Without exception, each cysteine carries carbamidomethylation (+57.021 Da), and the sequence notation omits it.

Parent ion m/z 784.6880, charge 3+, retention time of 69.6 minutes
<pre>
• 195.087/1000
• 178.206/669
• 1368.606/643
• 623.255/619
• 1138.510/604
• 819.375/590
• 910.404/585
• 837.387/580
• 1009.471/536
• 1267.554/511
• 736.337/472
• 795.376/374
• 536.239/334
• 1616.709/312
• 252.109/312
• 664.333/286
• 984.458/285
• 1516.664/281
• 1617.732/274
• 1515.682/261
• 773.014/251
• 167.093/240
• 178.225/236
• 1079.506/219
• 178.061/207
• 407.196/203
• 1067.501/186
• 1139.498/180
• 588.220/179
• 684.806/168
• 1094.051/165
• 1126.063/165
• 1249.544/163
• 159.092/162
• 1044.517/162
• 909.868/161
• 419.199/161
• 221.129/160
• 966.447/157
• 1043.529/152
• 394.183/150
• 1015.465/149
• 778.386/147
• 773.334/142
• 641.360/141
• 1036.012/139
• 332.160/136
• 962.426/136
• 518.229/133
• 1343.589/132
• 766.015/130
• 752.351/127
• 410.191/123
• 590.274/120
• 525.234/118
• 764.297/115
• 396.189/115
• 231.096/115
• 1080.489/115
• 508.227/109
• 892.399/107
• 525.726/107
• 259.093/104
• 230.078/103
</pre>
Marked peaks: [(195.09, "b2"), (1368.61, "y11"), (623.26, "b7"), (1138.51, "y9"), (819.38, "b9-H2O"), (910.40, "y7"), (837.39, "b9"), (1009.47, "y8"), (1267.55, "y10"), (736.34, "b8"), (795.38, "y6"), (536.24, "y4"), (1616.71, "y13"), (252.11, "b3"), (664.33, "y5"), (984.46, "b10"), (1515.68, "y12"), (167.09, "a2"), (407.20, "y3"), (1067.50, "b11-H2O"), (1139.50, "y20-NH3(2+)"), (684.81, "y11(2+)"), (1249.54, "y10-H2O"), (419.20, "b9(2+)"), (966.45, "b10-H2O"), (394.18, "b5"), (1015.47, "y17(2+)"), (518.23, "y4-H2O"), (1343.59, "b13"), (410.19, "b9-H2O(2+)"), (231.10, "int(TE)"), (508.23, "b6"), (892.40, "y7-H2O"), (259.09, "int(EE)"), (230.08, "int(ND)")]
First choice: GHGAANDLTFTEEVDMKEMEK 99%
Monoisotopic mass: 2351.0410 Da
Intensity explained: 68%
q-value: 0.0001
Observed mass: 2351.042 Da
Order not fixed by the main ion series: G1-H2, M19-K21

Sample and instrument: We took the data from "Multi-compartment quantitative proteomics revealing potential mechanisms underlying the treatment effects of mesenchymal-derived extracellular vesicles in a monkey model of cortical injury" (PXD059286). Sample organism: Macaca mulatta. The sample: material: depleted plasma; health: cortical injury of primary motor cortex; time: 14 days after injury (before second infusion). The digestion used trypsin. Fragmentation was carried out by HCD, with Orbitrap Fusion Lumos as the instrument.